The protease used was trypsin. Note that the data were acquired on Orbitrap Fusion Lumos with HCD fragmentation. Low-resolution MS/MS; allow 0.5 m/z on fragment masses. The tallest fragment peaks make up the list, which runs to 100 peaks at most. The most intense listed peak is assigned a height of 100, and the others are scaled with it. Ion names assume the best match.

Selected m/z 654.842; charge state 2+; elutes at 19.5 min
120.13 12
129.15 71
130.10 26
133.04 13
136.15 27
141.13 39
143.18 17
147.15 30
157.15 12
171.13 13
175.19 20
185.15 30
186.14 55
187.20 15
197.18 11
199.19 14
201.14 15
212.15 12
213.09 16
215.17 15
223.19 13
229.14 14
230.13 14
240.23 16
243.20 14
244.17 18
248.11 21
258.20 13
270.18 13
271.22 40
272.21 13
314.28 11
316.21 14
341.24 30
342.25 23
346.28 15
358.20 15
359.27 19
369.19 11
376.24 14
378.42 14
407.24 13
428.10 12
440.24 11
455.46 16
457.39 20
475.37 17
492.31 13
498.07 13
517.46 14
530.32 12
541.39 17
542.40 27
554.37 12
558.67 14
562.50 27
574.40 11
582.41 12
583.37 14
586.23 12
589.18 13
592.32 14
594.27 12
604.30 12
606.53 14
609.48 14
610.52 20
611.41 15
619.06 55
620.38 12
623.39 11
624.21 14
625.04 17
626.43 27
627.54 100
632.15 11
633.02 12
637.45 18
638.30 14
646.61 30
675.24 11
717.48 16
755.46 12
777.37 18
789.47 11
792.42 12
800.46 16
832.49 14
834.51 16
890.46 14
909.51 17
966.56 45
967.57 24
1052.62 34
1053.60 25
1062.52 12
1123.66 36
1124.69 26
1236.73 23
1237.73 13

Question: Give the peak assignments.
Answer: y1-H2O (129.15); b1 (186.14); y10 (1123.66); y9 (1052.62); y1 (147.15); immonium Y (136.15); y10 2+ (562.50); y10 isotope (1124.69); y9 isotope (1053.60); y2 (248.11); y3-NH3 or y6 2+ (359.27); y4 (475.37); b7 (834.51); b2-NH3 (240.23); y6 (717.48); y3-H2O (358.20); b5 (592.32); y7 (832.49); y3 (376.24); a2 (229.14); y5 (604.30); b3 (314.28)

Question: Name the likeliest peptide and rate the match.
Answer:
- [+57.0215]-KAGYDIEVQTK [85%]

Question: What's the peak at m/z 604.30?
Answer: m/z 604.30 corresponds to y5, i.e. the last 5 residues (EVQTK), charge 1+.

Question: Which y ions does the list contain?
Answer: y1, y2, y3, y4, y5, y6, y7, y9 and y10.